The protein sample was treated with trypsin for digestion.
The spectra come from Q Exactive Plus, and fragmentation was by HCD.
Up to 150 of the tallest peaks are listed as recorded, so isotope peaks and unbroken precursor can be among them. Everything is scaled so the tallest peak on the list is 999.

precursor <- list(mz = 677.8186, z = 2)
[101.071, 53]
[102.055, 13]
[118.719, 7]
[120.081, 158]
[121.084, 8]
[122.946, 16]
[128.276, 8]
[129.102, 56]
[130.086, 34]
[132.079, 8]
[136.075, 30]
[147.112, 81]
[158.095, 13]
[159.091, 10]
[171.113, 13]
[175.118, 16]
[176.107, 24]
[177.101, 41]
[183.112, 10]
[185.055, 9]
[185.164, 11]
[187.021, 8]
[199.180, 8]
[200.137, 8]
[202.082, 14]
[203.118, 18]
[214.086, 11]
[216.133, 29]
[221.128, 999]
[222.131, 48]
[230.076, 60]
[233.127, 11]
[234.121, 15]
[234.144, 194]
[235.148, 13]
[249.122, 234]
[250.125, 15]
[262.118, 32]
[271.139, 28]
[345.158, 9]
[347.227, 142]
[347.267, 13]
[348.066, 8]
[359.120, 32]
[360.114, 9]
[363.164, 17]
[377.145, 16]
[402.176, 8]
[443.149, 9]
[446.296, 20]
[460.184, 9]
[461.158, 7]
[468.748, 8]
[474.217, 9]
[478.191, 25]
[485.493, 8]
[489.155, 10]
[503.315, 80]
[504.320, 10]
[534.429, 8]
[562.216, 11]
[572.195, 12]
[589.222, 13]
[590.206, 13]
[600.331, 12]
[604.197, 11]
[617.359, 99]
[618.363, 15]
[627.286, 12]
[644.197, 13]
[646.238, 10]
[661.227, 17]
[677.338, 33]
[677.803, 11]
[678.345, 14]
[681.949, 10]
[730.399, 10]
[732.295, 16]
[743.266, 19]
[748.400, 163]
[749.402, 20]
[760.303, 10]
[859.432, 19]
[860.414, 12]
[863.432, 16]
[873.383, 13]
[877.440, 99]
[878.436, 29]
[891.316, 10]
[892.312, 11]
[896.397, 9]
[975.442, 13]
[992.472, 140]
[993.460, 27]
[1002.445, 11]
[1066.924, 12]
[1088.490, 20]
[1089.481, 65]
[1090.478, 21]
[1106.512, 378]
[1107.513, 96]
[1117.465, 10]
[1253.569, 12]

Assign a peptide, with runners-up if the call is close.
1) TFNDEMNGVISK: 99%

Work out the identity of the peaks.
221.128 a2, 1106.512 y10, 249.122 b2, 234.144 y2, 748.400 y7, 120.081 imm(F), 347.227 y3, 992.472 y9, 877.440 y8, 617.359 y6, 1107.513 y10 13C, 147.112 y1, 503.315 y5, 1089.481 y10-NH3, 230.076 int(ND), 129.102 y1-H2O, 222.131 a2 13C, 130.086 y1-NH3, 262.118 int(FN), 359.120 int(NDE), 878.436 y8 13C, 216.133 y2-H2O, 271.139 int(NGV), 478.191 b4, 1090.478 y10-NH3 13C, 749.402 y7 13C, 446.296 y4, 1088.490 y10-H2O, 859.432 y8-H2O, 363.164 b3, 377.145 int(FND), 250.125 b2 13C, 234.121 int(FN-CO), 618.363 y6 13C, 202.082 int(ND-CO), 590.206 b5-NH3, 235.148 y2 13C, 102.055 imm(E), 975.442 y9-NH3, 589.222 b5-H2O, 1253.569 y11, 600.331 y6-NH3, 860.414 y8-NH3, 627.286 y11^2+, 892.312 b8-NH3, 504.320 y5 13C, 460.184 b4-H2O, 345.158 b3-H2O, 402.176 int(MNGV), 121.084 imm(F) 13C

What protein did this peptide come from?
SGNH hydrolase-type esterase domain-containing protein (Mp_4g04130, A0AAF6B664), residues 271 to 282; it is shared, with other genes numbering 1.

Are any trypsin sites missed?
None present.